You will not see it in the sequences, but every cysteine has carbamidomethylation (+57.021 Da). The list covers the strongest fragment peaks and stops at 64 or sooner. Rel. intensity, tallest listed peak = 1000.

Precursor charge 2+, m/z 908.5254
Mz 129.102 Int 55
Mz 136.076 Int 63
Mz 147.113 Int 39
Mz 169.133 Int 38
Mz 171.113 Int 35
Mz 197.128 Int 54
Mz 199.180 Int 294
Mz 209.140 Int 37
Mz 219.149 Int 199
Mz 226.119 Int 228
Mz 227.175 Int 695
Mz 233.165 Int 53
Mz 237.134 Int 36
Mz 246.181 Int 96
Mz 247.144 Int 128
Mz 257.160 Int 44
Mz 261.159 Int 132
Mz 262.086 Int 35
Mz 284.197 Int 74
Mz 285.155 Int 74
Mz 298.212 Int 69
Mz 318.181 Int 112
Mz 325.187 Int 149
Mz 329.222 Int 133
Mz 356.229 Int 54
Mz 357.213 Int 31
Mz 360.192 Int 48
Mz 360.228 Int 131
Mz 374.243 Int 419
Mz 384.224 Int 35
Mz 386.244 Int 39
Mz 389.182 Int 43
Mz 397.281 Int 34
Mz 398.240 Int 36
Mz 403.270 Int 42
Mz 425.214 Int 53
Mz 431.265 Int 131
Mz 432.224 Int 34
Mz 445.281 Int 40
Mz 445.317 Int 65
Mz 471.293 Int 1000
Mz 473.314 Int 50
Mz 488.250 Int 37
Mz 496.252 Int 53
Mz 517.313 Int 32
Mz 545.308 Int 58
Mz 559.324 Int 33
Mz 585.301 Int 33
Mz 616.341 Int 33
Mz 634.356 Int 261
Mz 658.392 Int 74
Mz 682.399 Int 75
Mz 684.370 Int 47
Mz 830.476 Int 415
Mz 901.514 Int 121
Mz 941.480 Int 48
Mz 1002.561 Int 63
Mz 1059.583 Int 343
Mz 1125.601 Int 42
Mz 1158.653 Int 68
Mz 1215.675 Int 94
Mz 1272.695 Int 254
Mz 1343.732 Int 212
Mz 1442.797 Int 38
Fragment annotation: 147.11 -> y_1; 246.18 -> y_2; 471.29 -> y_4; 634.36 -> y_5; 830.48 -> y_7; 901.51 -> y_8; 1002.56 -> y_9; 1059.58 -> y_10; 1158.65 -> y_11; 1215.68 -> y_12; 1272.70 -> y_13; 1343.73 -> y_14; 227.18 -> b_2; 374.24 -> b_3; 473.31 -> b_4; 658.39 -> b_7; 1442.80 -> b_15; 129.10 -> y_1-H2O; 357.21 -> y_3-NH3; 356.23 -> b_3-H2O; 199.18 -> a_2; 445.32 -> a_4; 169.13 -> internal PV-CO; 171.11 -> internal VA; 197.13 -> internal PV; 219.15 -> internal FV-CO; 226.12 -> internal PQ; 233.17 -> internal LF-CO; 247.14 -> internal FV; 261.16 -> internal LF; 285.16 -> internal VAGG; 318.18 -> internal FVA; 325.19 -> internal PQV; 360.19 -> internal PVY; 360.23 -> internal LFV; 389.18 -> internal YPQ; 431.27 -> internal LFVA; 488.25 -> internal VYPQ; 585.30 -> internal PVYPQ; 684.37 -> internal PVYPQV; 136.08 -> imm. Y
Assignment: ILFVAGGVGTAPVYPQVK [very high]
Mods: none
Molecular formula: C87H138N20O22
Mass error: +3.7 ppm
Explained intensity: 85%
Species: Roseburia intestinalis
Order not shown by the fragments: P12-V13

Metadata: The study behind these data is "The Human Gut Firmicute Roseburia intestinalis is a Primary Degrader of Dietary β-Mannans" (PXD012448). The specimen is from Roseburia intestinalis L1-82. Enzyme: trypsin. For these measurements the instrument was Q Exactive and fragmentation was done by HCD.